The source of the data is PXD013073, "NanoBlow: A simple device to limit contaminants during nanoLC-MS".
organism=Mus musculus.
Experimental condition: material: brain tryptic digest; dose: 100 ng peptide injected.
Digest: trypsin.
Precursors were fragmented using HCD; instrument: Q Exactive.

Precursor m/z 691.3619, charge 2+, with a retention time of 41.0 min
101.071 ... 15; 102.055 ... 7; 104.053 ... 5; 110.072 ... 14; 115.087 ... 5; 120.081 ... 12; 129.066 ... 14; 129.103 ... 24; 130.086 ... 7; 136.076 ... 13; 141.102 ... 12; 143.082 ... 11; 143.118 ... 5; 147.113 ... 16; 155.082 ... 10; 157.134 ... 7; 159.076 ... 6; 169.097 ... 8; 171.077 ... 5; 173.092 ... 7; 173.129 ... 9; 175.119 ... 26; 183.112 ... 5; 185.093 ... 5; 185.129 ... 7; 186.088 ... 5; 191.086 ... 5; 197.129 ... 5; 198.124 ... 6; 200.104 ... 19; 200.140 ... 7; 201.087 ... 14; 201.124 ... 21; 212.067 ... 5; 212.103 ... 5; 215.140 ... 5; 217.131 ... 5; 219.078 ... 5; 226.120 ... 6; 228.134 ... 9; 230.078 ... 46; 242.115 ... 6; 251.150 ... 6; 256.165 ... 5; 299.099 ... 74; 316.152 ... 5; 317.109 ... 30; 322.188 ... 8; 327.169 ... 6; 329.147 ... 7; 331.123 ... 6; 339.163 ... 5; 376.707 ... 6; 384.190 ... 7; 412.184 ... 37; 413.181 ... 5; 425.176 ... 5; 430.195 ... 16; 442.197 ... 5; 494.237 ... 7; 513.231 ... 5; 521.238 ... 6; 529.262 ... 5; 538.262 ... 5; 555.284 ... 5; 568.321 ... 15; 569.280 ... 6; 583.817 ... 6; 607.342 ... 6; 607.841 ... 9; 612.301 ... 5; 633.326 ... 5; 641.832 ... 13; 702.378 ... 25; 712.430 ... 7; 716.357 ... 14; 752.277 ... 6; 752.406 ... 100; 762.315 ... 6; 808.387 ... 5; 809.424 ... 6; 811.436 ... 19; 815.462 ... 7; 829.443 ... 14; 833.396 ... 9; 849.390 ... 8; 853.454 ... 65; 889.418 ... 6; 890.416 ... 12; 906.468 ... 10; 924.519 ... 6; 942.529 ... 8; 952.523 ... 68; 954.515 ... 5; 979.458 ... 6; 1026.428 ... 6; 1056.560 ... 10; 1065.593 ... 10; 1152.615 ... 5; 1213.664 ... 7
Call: NDSIVTPSPPQAR - 99%
Calculated mass: 1380.6997 Da | Precursor error: +6.9 ppm | Bonds covered: 7 of 12 | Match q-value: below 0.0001 | Protein: Mitochondrial fission factor (Mff, Q6PCP5) | Precursor neutral mass: 1380.709 Da
Interpreted peaks:
175.119	y1
568.321	y5
752.406	y7
376.707	y7²⁺
853.454	y8
952.523	y9
230.078	b2
317.109	b3
430.195	b4
529.262	b5
212.067	b2-H2O
299.099	b3-H2O
412.184	b4-H2O
612.301	b6-H2O
173.129	internal SI-CO
183.112	internal SI-H2O
185.093	internal PS
198.124	internal PQ-CO
200.104	internal QA
201.124	internal SI
226.120	internal PQ
316.152	internal DSI
101.071	Imm-Q